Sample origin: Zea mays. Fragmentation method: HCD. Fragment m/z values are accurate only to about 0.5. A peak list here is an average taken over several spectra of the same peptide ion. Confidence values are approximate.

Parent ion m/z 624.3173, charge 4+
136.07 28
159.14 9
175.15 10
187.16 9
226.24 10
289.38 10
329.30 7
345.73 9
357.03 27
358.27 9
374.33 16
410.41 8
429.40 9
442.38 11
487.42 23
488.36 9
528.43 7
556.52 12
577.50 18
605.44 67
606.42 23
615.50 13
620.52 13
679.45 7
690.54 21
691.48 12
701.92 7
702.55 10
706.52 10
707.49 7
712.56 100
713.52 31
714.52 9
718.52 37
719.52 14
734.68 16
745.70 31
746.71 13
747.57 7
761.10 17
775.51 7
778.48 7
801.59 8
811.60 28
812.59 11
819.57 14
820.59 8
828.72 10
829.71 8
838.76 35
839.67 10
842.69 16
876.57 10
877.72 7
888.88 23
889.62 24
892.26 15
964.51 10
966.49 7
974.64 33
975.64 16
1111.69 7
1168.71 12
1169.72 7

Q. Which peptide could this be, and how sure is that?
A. GRDLYITGESYAGHYVPQLAQR (very strong)

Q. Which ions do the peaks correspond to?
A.
136.07  imm. Y
175.15  y1
329.30  b3
357.03  y6²⁺
374.33  y3
410.41  b7²⁺
442.38  b4
487.42  y4
488.36  y4 isotope
605.44  b5
606.42  b5 isotope
615.50  y5
620.52  y11²⁺
690.54  a6
701.92  y12²⁺
712.56  y6
713.52  y6 isotope
718.52  b6
719.52  b6 isotope
745.70  y13²⁺
761.10  b14²⁺
811.60  y7
812.59  y7 isotope
819.57  b7
820.59  b7 isotope
838.76  y15²⁺
842.69  b15²⁺
876.57  b8
892.26  b16²⁺
974.64  y8
975.64  y8 isotope
1111.69  y9
1168.71  y10
1169.72  y10 isotope

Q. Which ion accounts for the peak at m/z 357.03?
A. That's y6²⁺ at m/z 357.03, in other words the last 6 residues (PQLAQR), charge 2+.

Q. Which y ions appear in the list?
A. y1, y3, y4, y5, y6, y7, y8, y9, y10, y11, y12, y13 and y15.

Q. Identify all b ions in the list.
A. b3, b4, b5, b6, b7, b8, b14, b15 and b16.